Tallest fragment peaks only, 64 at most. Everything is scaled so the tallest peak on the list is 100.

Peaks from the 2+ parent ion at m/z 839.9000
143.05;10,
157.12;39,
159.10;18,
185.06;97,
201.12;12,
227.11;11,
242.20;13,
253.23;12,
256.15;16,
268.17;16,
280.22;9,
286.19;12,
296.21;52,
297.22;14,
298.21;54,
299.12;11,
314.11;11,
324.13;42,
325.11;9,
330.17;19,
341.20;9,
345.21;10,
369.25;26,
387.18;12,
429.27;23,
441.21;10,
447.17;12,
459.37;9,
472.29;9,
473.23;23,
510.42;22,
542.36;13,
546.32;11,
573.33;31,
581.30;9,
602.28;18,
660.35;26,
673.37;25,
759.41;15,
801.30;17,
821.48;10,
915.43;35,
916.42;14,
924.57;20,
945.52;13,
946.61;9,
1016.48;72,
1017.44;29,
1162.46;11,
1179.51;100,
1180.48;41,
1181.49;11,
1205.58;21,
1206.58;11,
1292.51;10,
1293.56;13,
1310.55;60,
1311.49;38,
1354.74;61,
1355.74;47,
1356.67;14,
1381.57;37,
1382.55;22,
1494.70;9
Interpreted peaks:
y2 +C(cam)R(+10)	345.21
y3 +Q	473.23
y4 +E	602.28
y5 +A	673.37
y6 +Q	801.30
y7 +N	915.43
y8 +T	1016.48
y9 +Y	1179.51
y10 +M	1310.55
y11 +A	1381.57
b3 +ALL	298.21
b4 +A	369.25
y9-NH3	1162.46
y10-H2O	1292.51
y10-NH3	1293.56
b3-H2O	280.22
a2	157.12
a4	341.20
a5	472.29
y1 or b2	185.06
y12 or b13	1494.70
y7 isotope	916.42
y8 isotope	1017.44
y9 isotope	1180.48
y10 isotope	1311.49
y11 isotope	1382.55
Rank 1: ALLAMYTNQAEQC(cam)R(+10) (confidence 99%)
Modifications: carbamidomethylation on C13 and a heavy SILAC label on R14
Elemental formula: C63[13C]6H113N17[15N]4O23S2
Share of listed intensity explained: 54%
Backbone bonds with an ion: 10 of 13
Precursor neutral mass: 1677.785 Da

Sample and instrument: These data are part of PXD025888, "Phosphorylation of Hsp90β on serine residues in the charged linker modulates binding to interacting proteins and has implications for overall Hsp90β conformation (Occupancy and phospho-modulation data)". organism=Homo sapiens. Instrument: Orbitrap Fusion. Expect fragment mass errors of up to 0.5 m/z.